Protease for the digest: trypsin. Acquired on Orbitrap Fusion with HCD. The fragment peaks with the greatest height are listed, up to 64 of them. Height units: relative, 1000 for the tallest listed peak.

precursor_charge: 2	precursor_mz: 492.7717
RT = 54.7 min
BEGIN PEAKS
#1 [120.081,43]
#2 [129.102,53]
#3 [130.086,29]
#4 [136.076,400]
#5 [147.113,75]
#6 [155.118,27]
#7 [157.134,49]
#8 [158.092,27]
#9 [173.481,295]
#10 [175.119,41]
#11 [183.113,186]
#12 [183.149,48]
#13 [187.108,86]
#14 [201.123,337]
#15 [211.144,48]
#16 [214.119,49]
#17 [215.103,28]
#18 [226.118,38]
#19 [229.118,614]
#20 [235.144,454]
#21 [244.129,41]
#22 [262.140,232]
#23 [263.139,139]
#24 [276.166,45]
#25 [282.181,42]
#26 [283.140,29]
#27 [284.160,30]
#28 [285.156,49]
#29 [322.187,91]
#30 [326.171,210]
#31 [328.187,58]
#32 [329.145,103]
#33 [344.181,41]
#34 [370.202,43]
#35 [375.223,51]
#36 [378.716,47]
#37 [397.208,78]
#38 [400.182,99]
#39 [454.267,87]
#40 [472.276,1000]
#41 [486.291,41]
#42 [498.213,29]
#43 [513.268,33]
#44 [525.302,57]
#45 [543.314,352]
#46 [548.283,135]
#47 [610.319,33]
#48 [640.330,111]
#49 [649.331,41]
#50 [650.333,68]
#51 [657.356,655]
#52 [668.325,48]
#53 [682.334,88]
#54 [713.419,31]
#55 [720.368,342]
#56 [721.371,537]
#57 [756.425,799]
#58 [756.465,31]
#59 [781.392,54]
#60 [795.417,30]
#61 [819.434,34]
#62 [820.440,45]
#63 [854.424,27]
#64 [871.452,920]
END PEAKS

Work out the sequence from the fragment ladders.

From precursor m/z 492.7717 and charge 2+, the neutral mass comes to 983.529 Da.

Start at 19.018 (water plus a proton) and follow the y series from the C-terminus:
y1 147.113: +128.095 = K
y2 262.140: +115.027 = D
y3 375.223: +113.083 = L/I
y4 472.276: +97.053 = P
y5 543.314: +71.038 = A
y6 657.356: +114.042 = N
y7 756.425: +99.069 = V
y8 871.452: +115.027 = D
Last y ion to MH+: 113.08 = L/I

Reading the b ions from the N-terminus, with a proton (1.007) as the start:
b2 229.118: +228.111 = a gap that may be D + L/I, or E + V, or M + P (this step gives no order)
b3 328.187: +99.069 = V
b5 513.268: +185.081 = a gap that may be A + N, or G + Q (this step gives no order)
b6 610.319: +97.051 = P
What remains between the final b ion and the whole peptide (MH+, less water)? 356.21 = an unassigned stretch

Peptide match IDVNAPLDK; calc. mass 983.529 Da. The ladders do not distinguish L from I.

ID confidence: firm, 99%
Assignments:
472.28  y4
871.45  y8
756.43  y7
657.36  y6
229.12  b2
543.31  y5
201.12  a2
262.14  y2
326.17  internal PLD
640.33  y6-NH3
329.15  internal DVN
400.18  internal DVNA
454.27  y4-H2O
187.11  internal DV-CO
397.21  internal APLD
147.11  y1
328.19  b3
525.30  y5-H2O
129.10  y1-H2O
375.22  y3
214.12  internal VN
285.16  internal VNA
183.15  internal PL-CO
211.14  internal PL
378.72  y7++
370.20  y7-NH3++
282.18  internal APL
244.13  y2-H2O
513.27  b5
610.32  b6
283.14  internal NAP
130.09  y1-NH3
215.10  internal DV
854.42  y8-NH3
Further peaks fit a co-eluting peptide: YVATPEFR (2+, m/z 491.75): y1 175.12, b2 263.14, y2 322.19, y4 548.28, y5 649.33, y6 720.37, y7 819.43